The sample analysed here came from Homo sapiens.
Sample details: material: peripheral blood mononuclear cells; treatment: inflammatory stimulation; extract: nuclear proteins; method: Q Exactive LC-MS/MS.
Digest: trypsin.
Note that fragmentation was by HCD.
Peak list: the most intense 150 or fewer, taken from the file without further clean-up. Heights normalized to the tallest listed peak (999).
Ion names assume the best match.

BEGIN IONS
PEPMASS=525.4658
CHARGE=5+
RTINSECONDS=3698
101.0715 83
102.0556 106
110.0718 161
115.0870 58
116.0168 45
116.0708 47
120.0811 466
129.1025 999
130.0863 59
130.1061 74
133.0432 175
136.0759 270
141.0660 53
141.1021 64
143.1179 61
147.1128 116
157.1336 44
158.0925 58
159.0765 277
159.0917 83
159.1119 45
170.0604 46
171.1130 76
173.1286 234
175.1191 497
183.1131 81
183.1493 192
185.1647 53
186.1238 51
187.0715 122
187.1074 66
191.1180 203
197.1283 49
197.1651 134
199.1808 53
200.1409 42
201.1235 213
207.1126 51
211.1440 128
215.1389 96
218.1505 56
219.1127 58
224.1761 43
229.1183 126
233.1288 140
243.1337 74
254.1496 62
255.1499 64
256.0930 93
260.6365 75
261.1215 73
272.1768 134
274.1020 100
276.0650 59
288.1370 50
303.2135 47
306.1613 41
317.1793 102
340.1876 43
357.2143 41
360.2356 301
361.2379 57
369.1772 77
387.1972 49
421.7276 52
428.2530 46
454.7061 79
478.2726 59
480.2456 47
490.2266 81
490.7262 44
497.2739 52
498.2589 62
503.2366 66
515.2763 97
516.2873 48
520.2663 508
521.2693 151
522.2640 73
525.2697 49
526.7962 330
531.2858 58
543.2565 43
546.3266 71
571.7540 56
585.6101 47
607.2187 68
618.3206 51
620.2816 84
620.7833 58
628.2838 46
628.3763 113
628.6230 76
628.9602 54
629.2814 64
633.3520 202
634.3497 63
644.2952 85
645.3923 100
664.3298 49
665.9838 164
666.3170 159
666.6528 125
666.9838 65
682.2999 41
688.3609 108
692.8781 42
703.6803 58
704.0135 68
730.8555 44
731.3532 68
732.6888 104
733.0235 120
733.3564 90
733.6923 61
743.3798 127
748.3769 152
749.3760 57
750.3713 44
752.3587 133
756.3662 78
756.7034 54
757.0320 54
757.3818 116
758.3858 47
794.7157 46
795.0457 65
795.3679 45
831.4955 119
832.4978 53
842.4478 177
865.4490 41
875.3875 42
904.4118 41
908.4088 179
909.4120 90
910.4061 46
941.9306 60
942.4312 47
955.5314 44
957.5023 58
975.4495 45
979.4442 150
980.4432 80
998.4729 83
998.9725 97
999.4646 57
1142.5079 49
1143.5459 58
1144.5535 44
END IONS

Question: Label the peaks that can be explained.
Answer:
175.1191	y1 +R
303.2135	y2 +K
360.2356	y3 +G
520.2663	y4 +C(+57.02)
260.6365	y4++
633.3520	y5 +I
317.1793	y5++
748.3769	y6 +D
908.4088	y7 +C(+57.02)
454.7061	y7++
979.4442	y8 +A
490.2266	y8++
1142.5079	y9 +Y
571.7540	y9++
620.2816	y10++ +P
941.9306	y15++
628.2838	y15+++
998.4729	y16++ +L
665.9838	y16+++
703.6803	y17+++ +I
732.6888	y18+++ +S
756.3662	y19+++ +A
794.7157	y20+++ +D
357.2143	b3 +KLD
428.2530	b4 +A
692.8781	b12++
158.0925	y1-NH3
503.2366	y4-NH3
731.3532	y6-NH3
224.1761	b2-H2O
340.1876	b3-NH3
497.2739	b5-H2O
498.2589	b5-NH3
256.0930	DAS-H2O internal
274.1020	DAS internal
607.2187	PYAC(+57.02)D internal
102.0556	imm(E)
133.0432	imm(C(cam))
136.0759	imm(Y)
361.2379	y3 isotope
490.7262	y8++ isotope
521.2693	y4 isotope
620.7833	y10++ isotope
628.6230	y15+++ isotope
628.9602	y15+++ 2nd isotope
634.3497	y5 isotope
666.3170	y16+++ isotope
666.6528	y16+++ 2nd isotope
666.9838	y16+++ 3rd isotope
704.0135	y17+++ isotope
733.0235	y18+++ isotope
733.3564	y18+++ 2nd isotope
733.6923	y18+++ 3rd isotope
749.3760	y6 isotope
756.7034	y19+++ isotope
757.0320	y19+++ 2nd isotope
795.0457	y20+++ isotope
909.4120	y7 isotope
942.4312	y15++ isotope
980.4432	y8 isotope
998.9725	y16++ isotope

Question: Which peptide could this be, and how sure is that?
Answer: {"KLDASILEDRDKPYAC(+57.02)DIC(+57.02)GKR": "almost certain, 99%"}

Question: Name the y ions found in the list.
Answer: y1, y2, y3, y4, y5, y6, y7, y8, y9, y10, y15, y16, y17, y18, y19 and y20.

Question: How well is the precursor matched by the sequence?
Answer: The computed m/z is 525.4652; the error is therefore +1.2 ppm.

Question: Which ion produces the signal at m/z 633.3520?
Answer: Identity of m/z 633.3520: y5 - the last 5 residues (ICGKR), charge 1+.

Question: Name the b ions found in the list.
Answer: b3, b4 and b12.